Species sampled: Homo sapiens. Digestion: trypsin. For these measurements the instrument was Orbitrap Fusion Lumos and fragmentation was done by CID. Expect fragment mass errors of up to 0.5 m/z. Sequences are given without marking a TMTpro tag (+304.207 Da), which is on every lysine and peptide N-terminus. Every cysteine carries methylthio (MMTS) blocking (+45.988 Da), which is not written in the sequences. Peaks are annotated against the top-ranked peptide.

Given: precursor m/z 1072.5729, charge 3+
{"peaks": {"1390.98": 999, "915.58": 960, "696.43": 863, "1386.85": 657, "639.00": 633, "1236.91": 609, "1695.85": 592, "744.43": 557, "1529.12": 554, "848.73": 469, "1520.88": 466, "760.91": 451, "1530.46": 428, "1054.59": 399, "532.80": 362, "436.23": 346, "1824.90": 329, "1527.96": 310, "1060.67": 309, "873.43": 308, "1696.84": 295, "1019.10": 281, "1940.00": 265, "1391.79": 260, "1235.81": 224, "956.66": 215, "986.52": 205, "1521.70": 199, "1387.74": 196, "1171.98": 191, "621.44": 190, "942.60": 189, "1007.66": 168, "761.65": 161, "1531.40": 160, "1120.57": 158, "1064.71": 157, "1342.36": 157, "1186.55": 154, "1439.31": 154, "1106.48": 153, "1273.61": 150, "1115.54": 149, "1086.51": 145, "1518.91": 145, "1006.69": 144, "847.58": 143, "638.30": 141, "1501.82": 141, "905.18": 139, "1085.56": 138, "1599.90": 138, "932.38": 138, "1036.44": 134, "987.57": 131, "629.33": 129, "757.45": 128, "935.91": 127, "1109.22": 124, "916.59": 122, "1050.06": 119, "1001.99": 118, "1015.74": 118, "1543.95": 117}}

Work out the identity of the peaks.
y6 at 744.43; y7 at 873.43; y8 at 986.52; y10 at 1186.55; y11 at 1273.61; y12 at 1386.85; y13 at 1501.82; y15 at 1695.85; y15(2+) at 848.73; y16 at 1824.90; y17 at 1940.00; y21(2+) at 1342.36; y22(2+) at 1390.98; b1 at 436.23; b4 at 1064.71; b4(2+) at 532.80; b6(2+) at 639.00; b7(2+) at 696.43; b8 at 1520.88; b8(2+) at 760.91; b11(2+) at 915.58; b13(2+) at 1015.74; b15(2+) at 1115.54; b16(2+) at 1171.98; b17(2+) at 1236.91; y5-H2O at 629.33; y18-H2O(2+) at 1019.10; b9-H2O at 1599.90; b13-H2O(2+) at 1006.69; b14-H2O(2+) at 1050.06; y8+i at 987.57; y12+i at 1387.74; b8+i at 1521.70; y15+i at 1696.84

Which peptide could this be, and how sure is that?
MPVKPDDEPPDLSSIIEPITEER
Est. probability: 99%

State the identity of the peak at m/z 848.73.
mz=848.73; ion=y15(2+); description=the last 15 residues (PPDLSSIIEPITEER), charge 2+

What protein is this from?
Chromodomain-helicase-DNA-binding protein 7 (CHD7, Q9P2D1), residues 2028 to 2050.

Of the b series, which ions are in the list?
b1, b4, b6, b7, b8, b11, b13, b15, b16 and b17.

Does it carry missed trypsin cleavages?
None.